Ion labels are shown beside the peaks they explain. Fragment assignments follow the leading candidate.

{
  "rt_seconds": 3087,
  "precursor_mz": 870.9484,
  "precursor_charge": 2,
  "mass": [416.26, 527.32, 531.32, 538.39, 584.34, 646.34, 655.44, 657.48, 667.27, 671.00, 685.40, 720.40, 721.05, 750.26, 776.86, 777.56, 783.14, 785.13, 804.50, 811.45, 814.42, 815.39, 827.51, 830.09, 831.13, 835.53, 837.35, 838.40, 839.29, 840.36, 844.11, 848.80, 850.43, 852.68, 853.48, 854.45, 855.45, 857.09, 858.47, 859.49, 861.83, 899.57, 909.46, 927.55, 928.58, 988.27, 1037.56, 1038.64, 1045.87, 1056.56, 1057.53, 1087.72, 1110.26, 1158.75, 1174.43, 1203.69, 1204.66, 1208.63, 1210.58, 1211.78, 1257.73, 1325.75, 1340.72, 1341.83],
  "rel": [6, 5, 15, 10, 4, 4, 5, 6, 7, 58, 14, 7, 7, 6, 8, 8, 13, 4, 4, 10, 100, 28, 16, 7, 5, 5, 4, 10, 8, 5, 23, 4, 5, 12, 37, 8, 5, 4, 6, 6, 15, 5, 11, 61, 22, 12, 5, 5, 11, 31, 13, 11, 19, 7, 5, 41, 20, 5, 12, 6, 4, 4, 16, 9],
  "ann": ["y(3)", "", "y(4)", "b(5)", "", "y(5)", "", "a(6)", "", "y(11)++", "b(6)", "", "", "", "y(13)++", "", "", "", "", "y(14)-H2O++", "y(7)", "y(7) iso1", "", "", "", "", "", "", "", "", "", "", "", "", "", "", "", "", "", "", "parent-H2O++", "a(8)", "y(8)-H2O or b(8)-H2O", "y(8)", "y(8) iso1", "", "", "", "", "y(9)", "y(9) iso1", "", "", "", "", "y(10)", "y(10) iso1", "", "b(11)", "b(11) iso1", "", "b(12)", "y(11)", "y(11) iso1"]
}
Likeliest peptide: TSIVHFEIPADDIQR
Certainty: high, 99%
PTMs: none
Formula: C77H121N21O25
Theoretical neutral mass: 1739.8842 Da
Precursor error: -1.1 ppm
Share of listed intensity explained: 62%
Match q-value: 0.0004
Measured neutral mass: 1739.882 Da
Residues the ladder does not order: T1-S2, I3-V4, P9-A10, I13-R15

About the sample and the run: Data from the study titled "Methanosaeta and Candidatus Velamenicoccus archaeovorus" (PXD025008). Metaproteomics of a methanogenic limonene-degrading enrichment culture containing Methanosaeta and the Omnitrophica (OP3) epibiont Candidatus Velamenicoccus archaeovorus, to study its predatory metabolism. Two replicate cultures were split by differential centrifugation into three cell fractions (10kS cells, 100S aggregates, 100S cells), each separated by SDS-PAGE into 10 gel slices. Sample conditions: run type: fraction series; organism: Methanosaeta and Candidatus Velamenicoccus archaeovorus (enrichment culture); material: cells; medium: methanogenic medium with limonene as carbon source; fraction: gel slice 10. Digestion was done with trypsin. Run on LTQ Orbitrap Velos, fragmented with CID. Fragment masses are of low resolution, good to about 0.5 m/z.